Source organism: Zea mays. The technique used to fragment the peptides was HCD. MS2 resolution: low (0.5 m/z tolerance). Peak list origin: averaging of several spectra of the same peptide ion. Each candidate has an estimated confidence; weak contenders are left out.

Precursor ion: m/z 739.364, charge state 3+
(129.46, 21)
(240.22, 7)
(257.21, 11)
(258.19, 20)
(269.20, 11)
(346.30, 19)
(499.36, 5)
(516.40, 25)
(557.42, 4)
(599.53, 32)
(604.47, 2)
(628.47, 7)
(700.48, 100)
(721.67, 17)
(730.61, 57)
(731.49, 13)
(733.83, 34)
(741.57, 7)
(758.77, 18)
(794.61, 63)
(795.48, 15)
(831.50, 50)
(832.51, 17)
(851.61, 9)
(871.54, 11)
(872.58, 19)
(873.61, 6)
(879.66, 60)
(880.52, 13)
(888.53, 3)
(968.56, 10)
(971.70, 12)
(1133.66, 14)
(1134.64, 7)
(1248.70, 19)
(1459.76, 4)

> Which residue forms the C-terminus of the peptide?
K, that is, lysine.

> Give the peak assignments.
y2-H2O+ = 257.21, y2-NH3+ = 258.19, y3+ = 346.30, y5-NH3+ = 499.36, y5+ = 516.40, a5+ = 557.42, b10++ = 599.53, b6+ = 700.48, b12-H2O++ = 721.67, b12++ = 730.61, parent-H2O+++ = 733.83, y13++ = 758.77, b13++ = 794.61, b7+ = 831.50, b7+ isotope = 832.51, y8+ = 872.58, y8+ isotope = 873.61, b15++ = 879.66, b8+ = 968.56, b17++ = 971.70, y10+ = 1133.66, y10+ isotope = 1134.64, y11+ = 1248.70, b12+ = 1459.76

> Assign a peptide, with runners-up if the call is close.
LRESVDMHDNFDQIGLAQK (secure, 99%)

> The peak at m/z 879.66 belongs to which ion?
The ion b15++ gives the peak at m/z 879.66; it corresponds to the first 15 residues (LRESVDMHDNFDQIG), charge 2+.

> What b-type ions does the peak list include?
b6, b7, b8, b10, b12, b13, b15 and b17.

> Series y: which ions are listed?
y3, y5, y8, y10, y11 and y13.

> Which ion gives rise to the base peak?
The peak at m/z 700.48 comes from b6+, that is, the first 6 residues (LRESVD), charge 1+.